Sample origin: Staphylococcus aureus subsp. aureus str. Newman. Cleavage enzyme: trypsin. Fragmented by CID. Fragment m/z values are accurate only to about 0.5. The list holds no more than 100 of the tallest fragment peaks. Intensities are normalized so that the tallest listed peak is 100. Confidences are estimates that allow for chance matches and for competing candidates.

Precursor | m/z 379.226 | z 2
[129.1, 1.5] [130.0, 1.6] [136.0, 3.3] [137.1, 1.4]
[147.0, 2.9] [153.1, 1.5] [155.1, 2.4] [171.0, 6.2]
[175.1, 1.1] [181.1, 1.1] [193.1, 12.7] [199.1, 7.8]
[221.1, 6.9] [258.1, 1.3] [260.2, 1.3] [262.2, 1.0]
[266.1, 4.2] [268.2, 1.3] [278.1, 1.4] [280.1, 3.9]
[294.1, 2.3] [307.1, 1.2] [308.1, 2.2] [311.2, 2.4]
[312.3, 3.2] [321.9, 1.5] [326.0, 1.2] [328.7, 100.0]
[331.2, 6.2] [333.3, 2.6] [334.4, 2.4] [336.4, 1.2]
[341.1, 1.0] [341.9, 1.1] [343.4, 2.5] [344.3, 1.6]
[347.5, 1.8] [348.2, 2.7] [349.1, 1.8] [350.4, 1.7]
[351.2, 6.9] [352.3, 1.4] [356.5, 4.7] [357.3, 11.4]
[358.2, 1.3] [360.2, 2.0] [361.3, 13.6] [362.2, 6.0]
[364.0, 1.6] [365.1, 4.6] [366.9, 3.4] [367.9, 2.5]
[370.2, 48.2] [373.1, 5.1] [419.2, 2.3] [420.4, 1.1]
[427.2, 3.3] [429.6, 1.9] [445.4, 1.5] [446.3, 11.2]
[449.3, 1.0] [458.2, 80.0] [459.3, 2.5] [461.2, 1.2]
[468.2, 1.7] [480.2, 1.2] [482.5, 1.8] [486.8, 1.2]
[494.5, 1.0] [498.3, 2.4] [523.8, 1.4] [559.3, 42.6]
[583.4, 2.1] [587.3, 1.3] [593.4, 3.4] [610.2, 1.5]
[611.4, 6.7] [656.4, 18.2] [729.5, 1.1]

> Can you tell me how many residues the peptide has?
The peptide has 7 residues.

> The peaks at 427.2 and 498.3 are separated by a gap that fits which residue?
Taking the difference yields 71.1, in agreement with alanine (A), residue mass 71.0.

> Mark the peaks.
147.0: y1
331.2: y3
446.3: y4
559.3: y5
656.4: y6
328.7: y6++
199.1: b2
312.3: b3
427.2: b4
498.3: b5
611.4: b6
294.1: b3-H2O
593.4: b6-H2O
171.0: a2
583.4: a6
370.2: precursor-H2O++

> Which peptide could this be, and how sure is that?
#1 TPLDAIK (confidence 0.99)

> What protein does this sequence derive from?
Isopentenyl-diphosphate delta-isomerase (fni, A6QJI7), residues 265 to 271.

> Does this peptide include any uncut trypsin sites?
Missed cleavages: none.

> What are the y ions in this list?
y1, y3, y4, y5 and y6.

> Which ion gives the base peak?
At m/z 328.7 the ion is y6++, which denotes the last 6 residues (PLDAIK), charge 2+.